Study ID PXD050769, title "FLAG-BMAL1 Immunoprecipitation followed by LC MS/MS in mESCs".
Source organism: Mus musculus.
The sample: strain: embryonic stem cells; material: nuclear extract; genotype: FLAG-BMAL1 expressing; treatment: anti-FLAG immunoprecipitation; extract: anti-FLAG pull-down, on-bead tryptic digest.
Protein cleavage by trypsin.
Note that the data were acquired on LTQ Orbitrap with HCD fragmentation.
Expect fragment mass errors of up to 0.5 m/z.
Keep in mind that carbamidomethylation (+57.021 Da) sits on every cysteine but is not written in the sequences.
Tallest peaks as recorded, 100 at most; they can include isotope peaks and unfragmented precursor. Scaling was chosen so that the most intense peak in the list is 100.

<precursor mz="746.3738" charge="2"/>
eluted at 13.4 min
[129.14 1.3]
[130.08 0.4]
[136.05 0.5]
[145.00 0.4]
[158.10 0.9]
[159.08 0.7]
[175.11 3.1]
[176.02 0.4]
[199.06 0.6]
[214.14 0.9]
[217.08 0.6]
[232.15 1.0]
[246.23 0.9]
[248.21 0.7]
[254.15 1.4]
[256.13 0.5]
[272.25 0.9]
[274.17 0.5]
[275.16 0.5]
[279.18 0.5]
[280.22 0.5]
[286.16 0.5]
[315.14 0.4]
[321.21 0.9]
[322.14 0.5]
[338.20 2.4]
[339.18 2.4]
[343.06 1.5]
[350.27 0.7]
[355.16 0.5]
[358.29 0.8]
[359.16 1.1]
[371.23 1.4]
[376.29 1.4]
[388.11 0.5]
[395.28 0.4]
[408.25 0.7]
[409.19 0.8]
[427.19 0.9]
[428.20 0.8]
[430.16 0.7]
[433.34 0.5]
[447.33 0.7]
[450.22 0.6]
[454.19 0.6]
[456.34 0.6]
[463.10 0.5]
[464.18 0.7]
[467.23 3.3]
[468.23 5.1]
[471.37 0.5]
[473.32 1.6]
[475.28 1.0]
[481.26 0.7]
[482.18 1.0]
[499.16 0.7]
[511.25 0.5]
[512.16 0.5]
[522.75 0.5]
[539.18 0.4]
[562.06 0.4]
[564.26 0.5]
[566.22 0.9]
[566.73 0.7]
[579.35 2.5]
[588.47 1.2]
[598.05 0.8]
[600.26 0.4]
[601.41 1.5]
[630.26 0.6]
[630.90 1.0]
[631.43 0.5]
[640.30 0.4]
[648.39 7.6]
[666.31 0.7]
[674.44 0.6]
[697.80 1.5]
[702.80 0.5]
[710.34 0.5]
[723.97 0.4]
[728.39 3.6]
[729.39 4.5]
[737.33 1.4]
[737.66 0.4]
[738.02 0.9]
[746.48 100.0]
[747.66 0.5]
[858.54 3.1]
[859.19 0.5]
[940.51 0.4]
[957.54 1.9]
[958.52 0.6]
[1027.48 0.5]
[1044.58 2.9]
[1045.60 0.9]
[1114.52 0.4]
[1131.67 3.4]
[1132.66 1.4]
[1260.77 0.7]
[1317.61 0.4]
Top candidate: SGSESSVEQKNLAR [0.99]
Molecular formula: C59H102N20O25 | Bond coverage: 12 of 13 | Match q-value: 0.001 | Species: Mus musculus | Neutral mass: 1490.733 Da
Annotation: 145.00 b2+, 158.10 y1-NH3+, 175.11 y1+, 214.14 b3-H2O+, 232.15 b3+, 246.23 y2+, 343.06 b4-H2O+, 359.16 y3+, 430.16 b5-H2O+, 456.34 y4-NH3+, 473.32 y4+, 601.41 y5+, 630.90 y11++, 674.44 y12++, 729.39 y6+, 737.33 parent-H2O++, 858.54 y7+, 940.51 y8-NH3+, 957.54 y8+, 958.52 y8+ isotope, 1027.48 y9-NH3+, 1044.58 y9+, 1045.60 y9+ isotope, 1114.52 y10-NH3+, 1131.67 y10+, 1132.66 y10+ isotope, 1260.77 y11+, 1317.61 b13+